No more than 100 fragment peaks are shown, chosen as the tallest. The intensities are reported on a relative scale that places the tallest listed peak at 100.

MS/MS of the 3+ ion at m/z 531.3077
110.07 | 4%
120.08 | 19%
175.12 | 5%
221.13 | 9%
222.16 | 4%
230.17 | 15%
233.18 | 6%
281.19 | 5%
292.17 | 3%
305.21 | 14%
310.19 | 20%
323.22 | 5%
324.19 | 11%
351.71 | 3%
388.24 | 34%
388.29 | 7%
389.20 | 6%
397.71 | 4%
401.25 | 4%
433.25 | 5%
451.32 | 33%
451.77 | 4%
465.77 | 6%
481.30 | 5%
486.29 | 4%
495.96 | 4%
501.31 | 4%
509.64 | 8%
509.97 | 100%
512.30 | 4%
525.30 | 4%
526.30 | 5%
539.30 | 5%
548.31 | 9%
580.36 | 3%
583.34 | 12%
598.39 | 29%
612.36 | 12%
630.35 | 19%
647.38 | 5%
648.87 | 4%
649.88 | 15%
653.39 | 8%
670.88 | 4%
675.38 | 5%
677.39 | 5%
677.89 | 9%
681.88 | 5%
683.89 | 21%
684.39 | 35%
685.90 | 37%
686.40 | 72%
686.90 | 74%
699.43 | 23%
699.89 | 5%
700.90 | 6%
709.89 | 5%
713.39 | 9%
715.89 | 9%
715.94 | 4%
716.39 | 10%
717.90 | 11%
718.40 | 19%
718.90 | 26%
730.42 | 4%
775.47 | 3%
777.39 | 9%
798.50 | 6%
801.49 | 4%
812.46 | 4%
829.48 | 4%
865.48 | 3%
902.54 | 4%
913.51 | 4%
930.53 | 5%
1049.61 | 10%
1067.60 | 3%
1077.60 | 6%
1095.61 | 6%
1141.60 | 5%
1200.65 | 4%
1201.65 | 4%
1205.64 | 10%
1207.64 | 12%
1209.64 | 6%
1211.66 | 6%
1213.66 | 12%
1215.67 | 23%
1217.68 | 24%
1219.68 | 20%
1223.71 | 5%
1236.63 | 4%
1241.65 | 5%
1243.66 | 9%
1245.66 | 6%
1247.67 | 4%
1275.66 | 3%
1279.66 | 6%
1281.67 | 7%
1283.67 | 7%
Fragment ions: 451.32 y1 | 598.39 y2 | 699.43 y3 | 798.50 y4 | 647.38 b3 | 324.19 b3²⁺ | 397.71 b4²⁺ | 1141.60 b7 | 1067.60 y7-CH4SO | 501.31 b2-NH3 | 630.35 b3-NH3 | 730.42 b4-CH4SO | 777.39 b4-NH3 | 389.20 b4-NH3²⁺ | 829.48 b5-CH4SO | 930.53 b6-CH4SO | 1077.60 b7-CH4SO | 509.97 p-CH4SO³⁺ | 525.30 p-H2O³⁺ | 120.08 immonium F | 305.21 intact tag
Top candidate: (+304.21)-RGEM(+15.99)VTFK(+304.21) [99%]
Molecular formula: C58[13C]14H120N14[15N]4O19S; Bond coverage: 5 of 7; Source protein: Integrin alpha-1 (ITGA1, P56199); Residues: 895-902; Neutral mass: 1590.901 Da; Stretches of unproven order: R1-E3

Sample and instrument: The sample was sourced from Homo sapiens. Digest: trypsin. MS2 spectra: HCD, acquired on Orbitrap Exploris 480.